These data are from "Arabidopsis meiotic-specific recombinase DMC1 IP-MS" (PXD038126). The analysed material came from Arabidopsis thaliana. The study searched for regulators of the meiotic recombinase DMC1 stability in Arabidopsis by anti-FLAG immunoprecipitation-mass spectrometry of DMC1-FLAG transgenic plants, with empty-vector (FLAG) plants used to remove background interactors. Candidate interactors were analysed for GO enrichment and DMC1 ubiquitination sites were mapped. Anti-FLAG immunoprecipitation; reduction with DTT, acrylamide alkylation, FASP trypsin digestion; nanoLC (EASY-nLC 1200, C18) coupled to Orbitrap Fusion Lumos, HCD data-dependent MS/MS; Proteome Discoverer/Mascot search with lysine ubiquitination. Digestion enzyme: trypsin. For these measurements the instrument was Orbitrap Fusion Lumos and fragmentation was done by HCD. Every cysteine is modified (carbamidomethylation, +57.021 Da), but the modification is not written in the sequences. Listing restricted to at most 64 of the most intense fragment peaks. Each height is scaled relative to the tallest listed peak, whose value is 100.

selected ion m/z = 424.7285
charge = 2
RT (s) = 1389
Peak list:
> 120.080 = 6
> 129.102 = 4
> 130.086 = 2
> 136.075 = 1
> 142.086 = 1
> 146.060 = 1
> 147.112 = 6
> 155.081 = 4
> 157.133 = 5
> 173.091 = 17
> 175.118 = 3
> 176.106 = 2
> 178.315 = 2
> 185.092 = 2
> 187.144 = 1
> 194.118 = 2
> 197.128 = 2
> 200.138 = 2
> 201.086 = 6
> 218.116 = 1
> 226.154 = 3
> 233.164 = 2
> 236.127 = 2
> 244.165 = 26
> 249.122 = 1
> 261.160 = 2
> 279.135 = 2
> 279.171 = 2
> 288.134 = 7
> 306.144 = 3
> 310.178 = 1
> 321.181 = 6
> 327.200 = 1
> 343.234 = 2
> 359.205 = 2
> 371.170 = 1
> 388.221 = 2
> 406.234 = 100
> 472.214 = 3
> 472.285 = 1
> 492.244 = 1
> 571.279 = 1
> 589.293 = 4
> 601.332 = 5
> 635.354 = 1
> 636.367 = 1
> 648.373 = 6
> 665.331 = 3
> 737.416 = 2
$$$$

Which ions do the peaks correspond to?
147.112 = y1 | 244.165 = y2 | 343.234 = y3 | 648.373 = y6 | 201.086 = b2 | 129.102 = y1-H2O | 130.086 = y1-NH3 | 226.154 = y2-H2O | 173.091 = a2 | 288.134 = int GTF-H2O | 306.144 = int GTF | 120.080 = immonium F

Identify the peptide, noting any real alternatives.
AEGTFVPK
Estimated confidence: 0.90

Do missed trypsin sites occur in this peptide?
Zero missed sites.

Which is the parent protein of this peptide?
U2 small nuclear ribonucleoprotein B'' (U2B'', O22922), residues 97 to 104 (not unique: other genes encoding it, 2).